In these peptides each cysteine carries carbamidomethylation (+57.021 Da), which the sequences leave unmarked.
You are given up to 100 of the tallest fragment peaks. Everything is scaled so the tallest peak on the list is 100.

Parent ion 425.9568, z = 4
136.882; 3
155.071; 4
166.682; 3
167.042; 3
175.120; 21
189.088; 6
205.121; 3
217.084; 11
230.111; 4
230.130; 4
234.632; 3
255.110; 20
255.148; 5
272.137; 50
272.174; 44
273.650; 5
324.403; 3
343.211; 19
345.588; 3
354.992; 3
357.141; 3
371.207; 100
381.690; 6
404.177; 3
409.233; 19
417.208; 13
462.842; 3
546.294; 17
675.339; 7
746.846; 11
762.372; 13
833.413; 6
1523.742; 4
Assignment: DRVPPSSEASEHHPR
P(correct): 99%
Close rivals: nothing close
Elemental formula: C70H109N25O25 | Calculated mass: 1699.8026 Da | Precursor mass error: -2.7 ppm | Cleavages seen: 10 of 14 | Protein match: DNA-directed RNA polymerase II subunit GRINL1A (POLR2M, P0CAP2) | Protein's organism: Homo sapiens | Observed mass: 1699.798 Da | Residues whose order the peaks leave open: D1-R2, P5-E8
Peak labels:
175.12 y1
189.09 int(SE-CO)
205.12 y3^2
217.08 int(SE)
234.63 b4^2
255.11 b2-NH3
255.15 y2-NH3
272.14 b2
272.17 y2
273.65 y4^2
343.21 a3
371.21 b3
381.69 y6^2
409.23 y3
417.21 y7^2
546.29 y4
675.34 y5
762.37 y6
833.41 y7

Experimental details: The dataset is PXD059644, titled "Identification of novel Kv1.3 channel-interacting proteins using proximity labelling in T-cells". Sample organism: Homo sapiens. Enzymatic digestion was performed using trypsin. Source instrument: Q Exactive. Processing: isotope clusters collapsed and converted to charge 1; other peaks left as measured.